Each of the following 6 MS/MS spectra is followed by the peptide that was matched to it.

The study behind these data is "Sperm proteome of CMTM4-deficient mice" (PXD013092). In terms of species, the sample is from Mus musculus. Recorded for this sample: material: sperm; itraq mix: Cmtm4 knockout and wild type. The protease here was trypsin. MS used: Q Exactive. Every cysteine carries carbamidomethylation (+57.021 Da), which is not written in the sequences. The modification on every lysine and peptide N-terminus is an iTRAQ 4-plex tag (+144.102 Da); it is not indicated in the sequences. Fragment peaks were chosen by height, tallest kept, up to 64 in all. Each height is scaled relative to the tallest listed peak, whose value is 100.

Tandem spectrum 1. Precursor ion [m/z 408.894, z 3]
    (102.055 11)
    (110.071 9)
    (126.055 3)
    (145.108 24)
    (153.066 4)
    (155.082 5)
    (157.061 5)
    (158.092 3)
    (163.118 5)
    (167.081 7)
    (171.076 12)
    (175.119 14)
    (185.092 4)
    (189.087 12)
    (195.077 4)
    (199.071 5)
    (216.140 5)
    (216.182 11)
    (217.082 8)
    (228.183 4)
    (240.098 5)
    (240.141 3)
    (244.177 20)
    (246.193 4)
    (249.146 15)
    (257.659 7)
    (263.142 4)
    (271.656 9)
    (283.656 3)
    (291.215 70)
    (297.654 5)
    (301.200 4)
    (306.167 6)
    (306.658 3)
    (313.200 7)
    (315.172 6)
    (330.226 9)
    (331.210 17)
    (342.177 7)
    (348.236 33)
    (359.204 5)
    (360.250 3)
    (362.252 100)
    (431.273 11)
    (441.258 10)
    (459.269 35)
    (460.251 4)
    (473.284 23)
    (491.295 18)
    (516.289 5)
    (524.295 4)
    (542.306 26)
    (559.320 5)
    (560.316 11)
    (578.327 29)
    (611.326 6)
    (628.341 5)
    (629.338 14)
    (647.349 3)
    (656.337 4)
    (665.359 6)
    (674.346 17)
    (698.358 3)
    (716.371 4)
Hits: {"VSQTSSEAK": "99%"}
Mods: only the fixed ones; Bonds covered: 8 of 8; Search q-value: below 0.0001
Ion assignments:
    (102.055 11) <imm(E)>
    (110.071 9) <unknown>
    (126.055 3) <unknown>
    (145.108 24) <whole tag>
    (153.066 4) <unknown>
    (155.082 5) <unknown>
    (157.061 5) <unknown>
    (158.092 3) <unknown>
    (163.118 5) <unknown>
    (167.081 7) <unknown>
    (171.076 12) <internal-TS-18>
    (175.119 14) <unknown>
    (185.092 4) <unknown>
    (189.087 12) <internal-TS>
    (195.077 4) <unknown>
    (199.071 5) <internal-SE-18>
    (216.140 5) <unknown>
    (216.182 11) <a1>
    (217.082 8) <internal-SE>
    (228.183 4) <unknown>
    (240.098 5) <unknown>
    (240.141 3) <unknown>
    (244.177 20) <b1>
    (246.193 4) <unknown>
    (249.146 15) <unknown>
    (257.659 7) <unknown>
    (263.142 4) <unknown>
    (271.656 9) <unknown>
    (283.656 3) <unknown>
    (291.215 70) <y1>
    (297.654 5) <unknown>
    (301.200 4) <unknown>
    (306.167 6) <unknown>
    (306.658 3) <unknown>
    (313.200 7) <b2-18>
    (315.172 6) <unknown>
    (330.226 9) <unknown>
    (331.210 17) <b2>
    (342.177 7) <unknown>
    (348.236 33) <unknown>
    (359.204 5) <unknown>
    (360.250 3) <unknown>
    (362.252 100) <y2>
    (431.273 11) <a3>
    (441.258 10) <b3-18>
    (459.269 35) <b3>
    (460.251 4) <unknown>
    (473.284 23) <y3-18>
    (491.295 18) <y3>
    (516.289 5) <unknown>
    (524.295 4) <unknown>
    (542.306 26) <b4-18>
    (559.320 5) <unknown>
    (560.316 11) <b4>
    (578.327 29) <y4>
    (611.326 6) <unknown>
    (628.341 5) <unknown>
    (629.338 14) <b5-18>
    (647.349 3) <b5>
    (656.337 4) <unknown>
    (665.359 6) <y5>
    (674.346 17) <unknown>
    (698.358 3) <unknown>
    (716.371 4) <b6-18>

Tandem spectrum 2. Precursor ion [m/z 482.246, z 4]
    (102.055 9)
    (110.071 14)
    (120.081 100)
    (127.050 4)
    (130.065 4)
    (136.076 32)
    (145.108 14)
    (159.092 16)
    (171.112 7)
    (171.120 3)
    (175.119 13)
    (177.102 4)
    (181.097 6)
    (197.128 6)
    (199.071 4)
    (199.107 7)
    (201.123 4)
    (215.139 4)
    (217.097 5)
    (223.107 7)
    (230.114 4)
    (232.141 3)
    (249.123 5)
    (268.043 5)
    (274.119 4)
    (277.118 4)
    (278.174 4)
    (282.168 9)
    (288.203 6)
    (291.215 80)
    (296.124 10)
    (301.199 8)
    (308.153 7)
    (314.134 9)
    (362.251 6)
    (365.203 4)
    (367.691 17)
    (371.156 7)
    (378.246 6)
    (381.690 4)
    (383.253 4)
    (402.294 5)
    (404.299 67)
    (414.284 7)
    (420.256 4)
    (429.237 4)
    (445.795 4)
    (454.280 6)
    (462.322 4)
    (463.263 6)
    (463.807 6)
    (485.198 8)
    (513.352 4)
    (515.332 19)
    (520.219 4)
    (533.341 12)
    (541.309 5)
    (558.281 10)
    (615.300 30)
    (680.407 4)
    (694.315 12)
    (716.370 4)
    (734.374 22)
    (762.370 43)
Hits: {"HFEGFPTDGNFELK": "99%"}
Mods: only the fixed ones; Bonds covered: 9 of 13; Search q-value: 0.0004
Ion assignments:
    (102.055 9) <imm(E)>
    (110.071 14) <imm(H)>
    (120.081 100) <imm(F)>
    (127.050 4) <unknown>
    (130.065 4) <unknown>
    (136.076 32) <unknown>
    (145.108 14) <whole tag>
    (159.092 16) <unknown>
    (171.112 7) <internal-PT-28>
    (171.120 3) <unknown>
    (175.119 13) <unknown>
    (177.102 4) <unknown>
    (181.097 6) <internal-PT-18>
    (197.128 6) <unknown>
    (199.071 4) <unknown>
    (199.107 7) <internal-PT>
    (201.123 4) <unknown>
    (215.139 4) <unknown>
    (217.097 5) <unknown>
    (223.107 7) <unknown>
    (230.114 4) <unknown>
    (232.141 3) <unknown>
    (249.123 5) <internal-FE-28>
    (268.043 5) <unknown>
    (274.119 4) <unknown>
    (277.118 4) <internal-FE>
    (278.174 4) <unknown>
    (282.168 9) <b1>
    (288.203 6) <unknown>
    (291.215 80) <y1>
    (296.124 10) <internal-PTD-18>
    (301.199 8) <unknown>
    (308.153 7) <b4^2>
    (314.134 9) <internal-PTD>
    (362.251 6) <unknown>
    (365.203 4) <unknown>
    (367.691 17) <unknown>
    (371.156 7) <internal-PTDG>
    (378.246 6) <unknown>
    (381.690 4) <b5^2>
    (383.253 4) <unknown>
    (402.294 5) <unknown>
    (404.299 67) <y2>
    (414.284 7) <unknown>
    (420.256 4) <unknown>
    (429.237 4) <b2>
    (445.795 4) <unknown>
    (454.280 6) <unknown>
    (462.322 4) <unknown>
    (463.263 6) <unknown>
    (463.807 6) <unknown>
    (485.198 8) <internal-PTDGN>
    (513.352 4) <unknown>
    (515.332 19) <y3-18>
    (520.219 4) <unknown>
    (533.341 12) <y3>
    (541.309 5) <unknown>
    (558.281 10) <b3>
    (615.300 30) <b4>
    (680.407 4) <y4>
    (694.315 12) <unknown>
    (716.370 4) <unknown>
    (734.374 22) <a5>
    (762.370 43) <b5>

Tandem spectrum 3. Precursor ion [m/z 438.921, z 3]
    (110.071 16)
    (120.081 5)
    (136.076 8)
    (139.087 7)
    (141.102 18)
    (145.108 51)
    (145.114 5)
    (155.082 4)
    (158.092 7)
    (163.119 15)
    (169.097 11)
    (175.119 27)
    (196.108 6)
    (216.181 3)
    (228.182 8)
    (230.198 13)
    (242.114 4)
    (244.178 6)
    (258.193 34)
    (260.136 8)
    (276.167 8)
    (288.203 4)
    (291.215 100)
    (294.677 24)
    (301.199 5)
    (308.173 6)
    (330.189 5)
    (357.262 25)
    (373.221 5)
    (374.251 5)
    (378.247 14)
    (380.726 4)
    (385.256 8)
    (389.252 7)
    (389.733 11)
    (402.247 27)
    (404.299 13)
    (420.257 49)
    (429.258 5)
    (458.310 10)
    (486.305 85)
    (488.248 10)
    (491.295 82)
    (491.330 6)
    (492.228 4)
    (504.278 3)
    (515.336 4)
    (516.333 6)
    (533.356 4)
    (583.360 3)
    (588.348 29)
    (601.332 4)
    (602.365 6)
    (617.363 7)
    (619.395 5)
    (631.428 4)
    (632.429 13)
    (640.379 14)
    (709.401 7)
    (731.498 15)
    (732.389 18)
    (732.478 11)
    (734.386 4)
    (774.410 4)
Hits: {"LVEPGSPAEK": "99%"}
Mods: only the fixed ones; Bonds covered: 9 of 9; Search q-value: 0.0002
Ion assignments:
    (110.071 16) <unknown>
    (120.081 5) <unknown>
    (136.076 8) <unknown>
    (139.087 7) <unknown>
    (141.102 18) <internal-PA-28>
    (145.108 51) <whole tag>
    (145.114 5) <unknown>
    (155.082 4) <internal-PG>
    (158.092 7) <unknown>
    (163.119 15) <unknown>
    (169.097 11) <internal-PA>
    (175.119 27) <unknown>
    (196.108 6) <unknown>
    (216.181 3) <unknown>
    (228.182 8) <unknown>
    (230.198 13) <a1>
    (242.114 4) <internal-PGS>
    (244.178 6) <unknown>
    (258.193 34) <b1>
    (260.136 8) <unknown>
    (276.167 8) <unknown>
    (288.203 4) <unknown>
    (291.215 100) <y1>
    (294.677 24) <y4^2>
    (301.199 5) <unknown>
    (308.173 6) <unknown>
    (330.189 5) <unknown>
    (357.262 25) <b2>
    (373.221 5) <unknown>
    (374.251 5) <unknown>
    (378.247 14) <unknown>
    (380.726 4) <unknown>
    (385.256 8) <unknown>
    (389.252 7) <unknown>
    (389.733 11) <unknown>
    (402.247 27) <y2-18>
    (404.299 13) <unknown>
    (420.257 49) <y2>
    (429.258 5) <unknown>
    (458.310 10) <a3>
    (486.305 85) <b3>
    (488.248 10) <unknown>
    (491.295 82) <y3>
    (491.330 6) <unknown>
    (492.228 4) <unknown>
    (504.278 3) <unknown>
    (515.336 4) <unknown>
    (516.333 6) <unknown>
    (533.356 4) <unknown>
    (583.360 3) <b4>
    (588.348 29) <y4>
    (601.332 4) <unknown>
    (602.365 6) <unknown>
    (617.363 7) <unknown>
    (619.395 5) <unknown>
    (631.428 4) <unknown>
    (632.429 13) <unknown>
    (640.379 14) <b5>
    (709.401 7) <b6-18>
    (731.498 15) <unknown>
    (732.389 18) <unknown>
    (732.478 11) <unknown>
    (734.386 4) <unknown>
    (774.410 4) <unknown>

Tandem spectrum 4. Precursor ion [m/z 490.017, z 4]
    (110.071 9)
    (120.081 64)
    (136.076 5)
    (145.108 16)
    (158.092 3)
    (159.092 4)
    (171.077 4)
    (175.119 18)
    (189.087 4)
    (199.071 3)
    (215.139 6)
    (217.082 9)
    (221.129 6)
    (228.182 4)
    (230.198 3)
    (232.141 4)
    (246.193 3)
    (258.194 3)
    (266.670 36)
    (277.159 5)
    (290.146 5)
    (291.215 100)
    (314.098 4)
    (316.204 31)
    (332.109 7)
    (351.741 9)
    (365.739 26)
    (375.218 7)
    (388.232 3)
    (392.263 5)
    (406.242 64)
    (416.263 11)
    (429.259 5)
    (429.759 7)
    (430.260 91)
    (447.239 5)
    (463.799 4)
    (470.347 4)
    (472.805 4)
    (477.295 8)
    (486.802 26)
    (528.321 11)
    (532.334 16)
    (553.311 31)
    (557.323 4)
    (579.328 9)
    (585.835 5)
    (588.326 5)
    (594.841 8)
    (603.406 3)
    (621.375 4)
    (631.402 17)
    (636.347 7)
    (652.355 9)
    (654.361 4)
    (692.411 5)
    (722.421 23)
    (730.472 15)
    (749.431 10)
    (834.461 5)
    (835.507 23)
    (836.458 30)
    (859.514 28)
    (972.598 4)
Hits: {"KDVVELTDDTFDK": "99%"}
Mods: only the fixed ones; Bonds covered: 10 of 12; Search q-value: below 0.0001
Ion assignments:
    (110.071 9) <unknown>
    (120.081 64) <imm(F)>
    (136.076 5) <unknown>
    (145.108 16) <whole tag>
    (158.092 3) <unknown>
    (159.092 4) <unknown>
    (171.077 4) <unknown>
    (175.119 18) <unknown>
    (189.087 4) <internal-TD-28>
    (199.071 3) <internal-TD-18>
    (215.139 6) <internal-LT>
    (217.082 9) <internal-TD>
    (221.129 6) <unknown>
    (228.182 4) <unknown>
    (230.198 3) <unknown>
    (232.141 4) <unknown>
    (246.193 3) <unknown>
    (258.194 3) <unknown>
    (266.670 36) <b2^2>
    (277.159 5) <y3^2>
    (290.146 5) <unknown>
    (291.215 100) <y1>
    (314.098 4) <internal-TDD-18>
    (316.204 31) <b3^2>
    (332.109 7) <internal-TDD>
    (351.741 9) <unknown>
    (365.739 26) <b4^2>
    (375.218 7) <unknown>
    (388.232 3) <y2-18>
    (392.263 5) <unknown>
    (406.242 64) <y2>
    (416.263 11) <unknown>
    (429.259 5) <unknown>
    (429.759 7) <unknown>
    (430.260 91) <b5^2>
    (447.239 5) <unknown>
    (463.799 4) <unknown>
    (470.347 4) <unknown>
    (472.805 4) <unknown>
    (477.295 8) <unknown>
    (486.802 26) <b6^2>
    (528.321 11) <b7-18^2>
    (532.334 16) <b2>
    (553.311 31) <y3>
    (557.323 4) <unknown>
    (579.328 9) <unknown>
    (585.835 5) <b8-18^2>
    (588.326 5) <unknown>
    (594.841 8) <b8^2>
    (603.406 3) <a3>
    (621.375 4) <unknown>
    (631.402 17) <b3>
    (636.347 7) <y4-18>
    (652.355 9) <b9^2>
    (654.361 4) <y4>
    (692.411 5) <unknown>
    (722.421 23) <unknown>
    (730.472 15) <b4>
    (749.431 10) <unknown>
    (834.461 5) <unknown>
    (835.507 23) <unknown>
    (836.458 30) <unknown>
    (859.514 28) <b5>
    (972.598 4) <b6>

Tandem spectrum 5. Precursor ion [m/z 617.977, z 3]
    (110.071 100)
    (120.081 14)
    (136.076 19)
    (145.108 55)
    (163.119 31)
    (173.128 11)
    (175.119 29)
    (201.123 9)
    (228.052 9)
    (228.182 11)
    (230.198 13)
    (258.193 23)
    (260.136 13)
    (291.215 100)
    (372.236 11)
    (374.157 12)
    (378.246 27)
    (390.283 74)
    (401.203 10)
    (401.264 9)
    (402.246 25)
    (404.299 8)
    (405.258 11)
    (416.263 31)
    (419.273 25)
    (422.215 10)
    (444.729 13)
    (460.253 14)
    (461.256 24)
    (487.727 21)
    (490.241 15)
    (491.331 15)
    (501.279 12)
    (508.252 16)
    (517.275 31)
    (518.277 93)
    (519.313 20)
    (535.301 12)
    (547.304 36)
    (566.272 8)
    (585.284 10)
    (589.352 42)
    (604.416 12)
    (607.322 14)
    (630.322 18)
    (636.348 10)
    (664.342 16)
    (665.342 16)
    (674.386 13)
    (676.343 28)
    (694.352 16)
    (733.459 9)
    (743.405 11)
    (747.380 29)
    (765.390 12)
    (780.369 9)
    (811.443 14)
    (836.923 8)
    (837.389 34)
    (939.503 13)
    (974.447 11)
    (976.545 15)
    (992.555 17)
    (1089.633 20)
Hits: {"DFTVSALHGDMDQK": "99%"}
Mods: only the fixed ones; Bonds covered: 11 of 13; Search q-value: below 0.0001
Ion assignments:
    (110.071 100) <imm(H)>
    (120.081 14) <imm(F)>
    (136.076 19) <unknown>
    (145.108 55) <whole tag>
    (163.119 31) <unknown>
    (173.128 11) <unknown>
    (175.119 29) <unknown>
    (201.123 9) <unknown>
    (228.052 9) <unknown>
    (228.182 11) <unknown>
    (230.198 13) <unknown>
    (258.193 23) <unknown>
    (260.136 13) <b1>
    (291.215 100) <y1>
    (372.236 11) <unknown>
    (374.157 12) <unknown>
    (378.246 27) <unknown>
    (390.283 74) <unknown>
    (401.203 10) <unknown>
    (401.264 9) <y2-18>
    (402.246 25) <y2-17>
    (404.299 8) <unknown>
    (405.258 11) <unknown>
    (416.263 31) <unknown>
    (419.273 25) <y2>
    (422.215 10) <unknown>
    (444.729 13) <unknown>
    (460.253 14) <unknown>
    (461.256 24) <unknown>
    (487.727 21) <y7^2>
    (490.241 15) <b3-18>
    (491.331 15) <unknown>
    (501.279 12) <unknown>
    (508.252 16) <b3>
    (517.275 31) <y3-17>
    (518.277 93) <unknown>
    (519.313 20) <unknown>
    (535.301 12) <unknown>
    (547.304 36) <unknown>
    (566.272 8) <unknown>
    (585.284 10) <b10-18^2>
    (589.352 42) <unknown>
    (604.416 12) <unknown>
    (607.322 14) <b4>
    (630.322 18) <unknown>
    (636.348 10) <unknown>
    (664.342 16) <unknown>
    (665.342 16) <y4>
    (674.386 13) <unknown>
    (676.343 28) <b5-18>
    (694.352 16) <b5>
    (733.459 9) <unknown>
    (743.405 11) <unknown>
    (747.380 29) <b6-18>
    (765.390 12) <b6>
    (780.369 9) <y5>
    (811.443 14) <unknown>
    (836.923 8) <unknown>
    (837.389 34) <y6>
    (939.503 13) <unknown>
    (974.447 11) <y7>
    (976.545 15) <unknown>
    (992.555 17) <unknown>
    (1089.633 20) <unknown>

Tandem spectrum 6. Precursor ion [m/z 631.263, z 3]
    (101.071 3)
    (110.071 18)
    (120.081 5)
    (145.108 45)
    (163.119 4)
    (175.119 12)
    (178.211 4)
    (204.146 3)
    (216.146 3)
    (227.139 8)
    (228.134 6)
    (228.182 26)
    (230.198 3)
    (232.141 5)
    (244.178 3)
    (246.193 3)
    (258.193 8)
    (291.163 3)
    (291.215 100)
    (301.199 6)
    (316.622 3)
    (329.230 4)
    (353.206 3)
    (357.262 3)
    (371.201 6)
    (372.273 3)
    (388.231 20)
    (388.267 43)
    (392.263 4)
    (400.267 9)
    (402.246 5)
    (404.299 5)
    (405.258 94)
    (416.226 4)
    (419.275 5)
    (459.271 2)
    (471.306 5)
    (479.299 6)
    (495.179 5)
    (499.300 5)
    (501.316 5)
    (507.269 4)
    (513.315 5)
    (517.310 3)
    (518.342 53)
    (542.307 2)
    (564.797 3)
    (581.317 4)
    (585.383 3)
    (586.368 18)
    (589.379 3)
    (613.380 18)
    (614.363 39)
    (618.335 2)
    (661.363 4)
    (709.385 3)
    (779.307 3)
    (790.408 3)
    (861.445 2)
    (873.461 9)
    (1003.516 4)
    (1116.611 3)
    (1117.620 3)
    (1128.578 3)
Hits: {"AHLDCEQDFHCCR": "90%"}
Mods: only the fixed ones; Bonds covered: 7 of 12; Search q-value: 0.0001
Ion assignments:
    (101.071 3) <imm(Q)>
    (110.071 18) <imm(H)>
    (120.081 5) <imm(F)>
    (145.108 45) <whole tag>
    (163.119 4) <unknown>
    (175.119 12) <y1>
    (178.211 4) <unknown>
    (204.146 3) <unknown>
    (216.146 3) <b1>
    (227.139 8) <unknown>
    (228.134 6) <unknown>
    (228.182 26) <unknown>
    (230.198 3) <unknown>
    (232.141 5) <unknown>
    (244.178 3) <unknown>
    (246.193 3) <unknown>
    (258.193 8) <unknown>
    (291.163 3) <b4^2>
    (291.215 100) <unknown>
    (301.199 6) <unknown>
    (316.622 3) <y4^2>
    (329.230 4) <unknown>
    (353.206 3) <b2>
    (357.262 3) <unknown>
    (371.201 6) <unknown>
    (372.273 3) <unknown>
    (388.231 20) <unknown>
    (388.267 43) <unknown>
    (392.263 4) <unknown>
    (400.267 9) <unknown>
    (402.246 5) <unknown>
    (404.299 5) <unknown>
    (405.258 94) <unknown>
    (416.226 4) <unknown>
    (419.275 5) <unknown>
    (459.271 2) <unknown>
    (471.306 5) <unknown>
    (479.299 6) <unknown>
    (495.179 5) <y3>
    (499.300 5) <unknown>
    (501.316 5) <unknown>
    (507.269 4) <unknown>
    (513.315 5) <unknown>
    (517.310 3) <unknown>
    (518.342 53) <unknown>
    (542.307 2) <unknown>
    (564.797 3) <unknown>
    (581.317 4) <b4>
    (585.383 3) <unknown>
    (586.368 18) <unknown>
    (589.379 3) <unknown>
    (613.380 18) <unknown>
    (614.363 39) <unknown>
    (618.335 2) <unknown>
    (661.363 4) <unknown>
    (709.385 3) <unknown>
    (779.307 3) <y5>
    (790.408 3) <unknown>
    (861.445 2) <unknown>
    (873.461 9) <unknown>
    (1003.516 4) <unknown>
    (1116.611 3) <unknown>
    (1117.620 3) <unknown>
    (1128.578 3) <unknown>